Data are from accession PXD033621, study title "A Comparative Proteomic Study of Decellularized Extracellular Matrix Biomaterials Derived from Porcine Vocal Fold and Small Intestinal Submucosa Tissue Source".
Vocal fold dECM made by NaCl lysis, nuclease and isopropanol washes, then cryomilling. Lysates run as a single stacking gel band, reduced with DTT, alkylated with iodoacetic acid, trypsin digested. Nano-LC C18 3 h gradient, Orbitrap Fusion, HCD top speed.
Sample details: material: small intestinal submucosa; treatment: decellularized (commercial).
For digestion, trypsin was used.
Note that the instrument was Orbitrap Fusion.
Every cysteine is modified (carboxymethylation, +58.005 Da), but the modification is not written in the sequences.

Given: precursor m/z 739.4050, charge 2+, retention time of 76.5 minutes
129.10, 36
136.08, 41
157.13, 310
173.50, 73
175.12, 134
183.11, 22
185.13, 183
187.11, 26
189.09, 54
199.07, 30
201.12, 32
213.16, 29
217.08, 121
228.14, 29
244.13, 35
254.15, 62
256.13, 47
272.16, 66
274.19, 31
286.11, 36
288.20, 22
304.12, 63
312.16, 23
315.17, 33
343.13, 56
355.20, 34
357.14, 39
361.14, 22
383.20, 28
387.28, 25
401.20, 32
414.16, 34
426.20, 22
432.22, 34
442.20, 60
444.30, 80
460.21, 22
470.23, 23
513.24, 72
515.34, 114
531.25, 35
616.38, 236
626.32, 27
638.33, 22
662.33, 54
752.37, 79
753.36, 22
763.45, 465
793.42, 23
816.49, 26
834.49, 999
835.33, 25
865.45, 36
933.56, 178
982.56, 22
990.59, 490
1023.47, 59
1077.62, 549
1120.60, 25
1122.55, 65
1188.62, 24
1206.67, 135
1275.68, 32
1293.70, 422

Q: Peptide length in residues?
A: 15 residues long.

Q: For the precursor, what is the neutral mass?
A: 1476.795 Da. Working: subtract the proton mass 1.00728 from the m/z, then multiply by 2.

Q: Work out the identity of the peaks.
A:
y1	175.12
y2	274.19
y3	387.28
y4	444.30
y5	515.34
y6	616.38
y7	763.45
y8	834.49
y9	933.56
y10	990.59
y11	1077.62
y12	1206.67
y13	1293.70
b2	185.13
b3	272.16
b4	401.20
y8-H2O	816.49
y13-H2O	1275.68
b3-H2O	254.15
b4-H2O	383.20
b5-H2O	470.23
b7-H2O	626.32
a2	157.13
int(IS-H2O)	183.11
int(SE-CO)	189.09
int(SE-H2O)	199.07
int(IS)	201.12
int(LV)	213.16
int(SE)	217.08
int(GVA)	228.14
int(SGV)	244.13
int(SES-H2O)	286.11
int(SES)	304.12
int(SGVA)	315.17
int(SESG)	361.14

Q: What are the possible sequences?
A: AISESGVAFTAGLVR
Certainty: 99%
Not ruled out: none found

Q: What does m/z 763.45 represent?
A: The ion y7 accounts for m/z 763.45: the last 7 residues (FTAGLVR), charge 1+.

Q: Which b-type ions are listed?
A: b2, b3 and b4.

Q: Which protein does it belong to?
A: Carboxylic ester hydrolase (A0A481BZ00), residues 244 to 258; the same sequence is also encoded elsewhere (other genes: 26).

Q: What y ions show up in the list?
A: y1, y2, y3, y4, y5, y6, y7, y8, y9, y10, y11, y12 and y13.